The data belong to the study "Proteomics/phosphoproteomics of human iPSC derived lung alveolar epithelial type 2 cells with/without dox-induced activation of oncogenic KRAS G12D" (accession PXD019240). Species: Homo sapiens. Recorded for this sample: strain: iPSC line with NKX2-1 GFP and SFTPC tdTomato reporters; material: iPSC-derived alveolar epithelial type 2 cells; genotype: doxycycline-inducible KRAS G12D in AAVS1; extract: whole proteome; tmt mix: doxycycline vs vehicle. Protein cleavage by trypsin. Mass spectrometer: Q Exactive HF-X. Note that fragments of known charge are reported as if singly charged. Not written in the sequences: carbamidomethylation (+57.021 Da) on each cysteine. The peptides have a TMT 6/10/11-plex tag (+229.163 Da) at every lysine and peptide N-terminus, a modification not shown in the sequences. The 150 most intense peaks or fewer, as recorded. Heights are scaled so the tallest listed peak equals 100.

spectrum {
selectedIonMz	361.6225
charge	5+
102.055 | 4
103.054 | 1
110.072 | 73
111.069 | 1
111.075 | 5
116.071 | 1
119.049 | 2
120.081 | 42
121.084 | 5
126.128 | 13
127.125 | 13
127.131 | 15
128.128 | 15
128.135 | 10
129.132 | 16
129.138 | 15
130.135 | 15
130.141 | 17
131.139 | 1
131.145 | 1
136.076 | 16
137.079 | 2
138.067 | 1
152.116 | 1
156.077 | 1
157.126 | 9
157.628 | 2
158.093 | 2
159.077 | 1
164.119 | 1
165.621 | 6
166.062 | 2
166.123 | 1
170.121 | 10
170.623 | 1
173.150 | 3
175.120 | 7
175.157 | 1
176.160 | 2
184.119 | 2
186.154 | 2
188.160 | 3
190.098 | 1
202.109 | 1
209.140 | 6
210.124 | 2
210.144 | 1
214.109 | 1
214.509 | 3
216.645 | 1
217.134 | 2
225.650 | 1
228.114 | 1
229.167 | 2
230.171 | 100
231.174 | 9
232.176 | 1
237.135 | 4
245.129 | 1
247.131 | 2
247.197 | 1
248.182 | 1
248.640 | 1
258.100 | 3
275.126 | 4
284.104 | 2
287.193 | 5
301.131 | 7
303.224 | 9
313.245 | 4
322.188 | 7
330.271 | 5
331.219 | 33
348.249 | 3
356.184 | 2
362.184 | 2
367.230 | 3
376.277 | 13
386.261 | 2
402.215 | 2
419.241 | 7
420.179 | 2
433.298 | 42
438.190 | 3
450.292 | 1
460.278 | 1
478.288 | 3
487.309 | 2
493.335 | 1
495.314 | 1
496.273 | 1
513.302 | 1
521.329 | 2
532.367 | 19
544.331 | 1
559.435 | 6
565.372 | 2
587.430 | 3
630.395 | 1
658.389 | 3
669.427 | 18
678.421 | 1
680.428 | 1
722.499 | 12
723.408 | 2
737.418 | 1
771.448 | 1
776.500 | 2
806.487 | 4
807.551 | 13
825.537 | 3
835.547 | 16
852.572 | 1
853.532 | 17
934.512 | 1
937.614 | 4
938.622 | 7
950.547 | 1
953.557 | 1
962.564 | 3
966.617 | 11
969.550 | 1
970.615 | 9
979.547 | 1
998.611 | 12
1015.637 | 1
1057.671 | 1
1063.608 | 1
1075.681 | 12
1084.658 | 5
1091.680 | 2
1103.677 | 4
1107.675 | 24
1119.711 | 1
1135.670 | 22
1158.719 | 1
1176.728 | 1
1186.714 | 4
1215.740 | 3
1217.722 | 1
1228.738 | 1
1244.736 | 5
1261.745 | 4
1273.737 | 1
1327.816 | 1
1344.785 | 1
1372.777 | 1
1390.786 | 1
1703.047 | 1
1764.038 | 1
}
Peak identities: [(376.28, "y1"), (433.30, "y2"), (532.37, "y3"), (669.43, "y4"), (806.49, "y5"), (969.55, "y6"), (331.22, "b1"), (478.29, "b2"), (835.55, "b3"), (998.61, "b4"), (1135.67, "b5"), (460.28, "b2-H2O"), (303.22, "a1"), (450.29, "a2"), (807.55, "a3"), (970.62, "a4"), (1107.68, "a5"), (209.14, "HV-CO internal"), (237.14, "HV internal"), (247.13, "HH-CO internal"), (275.13, "HH internal"), (301.13, "YH internal"), (438.19, "YHH internal"), (493.34, "KY-CO internal"), (521.33, "KY internal"), (658.39, "KYH internal"), (110.07, "immonium H"), (120.08, "immonium F"), (136.08, "immonium Y"), (230.17, "cleaved tag"), (126.13, "tag reporter"), (127.13, "tag reporter"), (127.13, "tag reporter"), (128.13, "tag reporter"), (128.14, "tag reporter"), (129.13, "tag reporter"), (129.14, "tag reporter"), (130.14, "tag reporter"), (130.14, "tag reporter"), (131.14, "tag reporter"), (131.15, "tag reporter"), (111.08, "immonium H 13C"), (121.08, "immonium F 13C"), (137.08, "immonium Y 13C"), (210.14, "HV-CO internal 13C"), (231.17, "cleaved tag 13C"), (232.18, "cleaved tag 13C2")]
Proposed peptides: {"TFKYHHVGK": "almost certain"}
Modified residues: only the fixed ones; Formula: C77[13C]12H137N18[15N]3O18; Theoretical neutral mass: 1803.0764 Da; Precursor error: -0.2 ppm; Intensity explained: 70%; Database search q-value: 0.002; Organism: Homo sapiens; Neutral mass: 1803.076 Da; Cleavage: one end was not made by the enzyme